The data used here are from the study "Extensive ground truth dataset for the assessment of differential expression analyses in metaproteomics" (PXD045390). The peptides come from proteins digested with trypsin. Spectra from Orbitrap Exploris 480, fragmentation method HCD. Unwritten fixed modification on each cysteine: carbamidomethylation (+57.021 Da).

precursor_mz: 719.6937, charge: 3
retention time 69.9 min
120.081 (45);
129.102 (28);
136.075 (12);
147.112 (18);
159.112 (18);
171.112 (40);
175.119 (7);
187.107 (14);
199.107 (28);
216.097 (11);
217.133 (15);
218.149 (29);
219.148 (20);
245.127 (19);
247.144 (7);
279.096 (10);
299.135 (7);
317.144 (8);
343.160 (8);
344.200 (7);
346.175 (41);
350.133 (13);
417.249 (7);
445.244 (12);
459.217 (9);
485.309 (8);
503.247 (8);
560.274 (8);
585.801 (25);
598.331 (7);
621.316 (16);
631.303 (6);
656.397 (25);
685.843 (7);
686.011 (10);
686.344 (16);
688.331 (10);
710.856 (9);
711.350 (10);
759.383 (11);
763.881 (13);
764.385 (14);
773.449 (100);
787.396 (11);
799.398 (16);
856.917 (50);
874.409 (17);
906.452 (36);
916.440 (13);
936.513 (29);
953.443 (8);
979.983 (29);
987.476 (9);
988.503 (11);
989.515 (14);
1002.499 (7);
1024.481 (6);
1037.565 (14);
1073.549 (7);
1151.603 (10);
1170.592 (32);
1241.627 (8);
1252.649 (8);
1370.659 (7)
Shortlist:
1. TPFVDAGVEAPAKDNCPAVAK | 99%
Mods: only the fixed ones
Molecular formula: C94H149N25O31S
Mass error: +1.0 ppm
Bonds covered: 18 of 20
Ion assignments: immonium F 120.081, y(1)-H2O 129.102, y(1) 147.112, y(3)++ 159.112, a(2) 171.112, b(2) 199.107, int(PF-CO) 217.133, y(2) 218.149, int(FV-CO) 219.148, int(PF) 245.127, int(FV) 247.144, int(VDAG) 343.160, b(3) 346.175, a(4) 417.249, b(4) 445.244, y(5) 485.309, b(5) 560.274, y(11)++ 585.801, y(12)++ 621.316, b(6) 631.303, y(13)++ 685.843, y(20)+++ 686.011, y(20)+++ 13C 686.344, b(7) 688.331, y(7) 759.383, y(15)++ 763.881, y(15)++ 13C 764.385, b(8) 787.396, y(16)++ 799.398, y(17)++ 856.917, y(8) 874.409, y(18)++ 906.452, b(9) 916.440, y(19)++ 979.983, b(10) 987.476, y(9) 1002.499, y(10) 1073.549, y(11) 1170.592, y(12) 1241.627, y(13) 1370.659
Likely also present: SVTNTYPTITSVR (2+, m/z 719.88): y(1) 175.119, b(2) 187.107, b(5) 503.247, y(7) 773.449, y(8) 936.513, y(9) 1037.565, y(10) 1151.603, y(11) 1252.649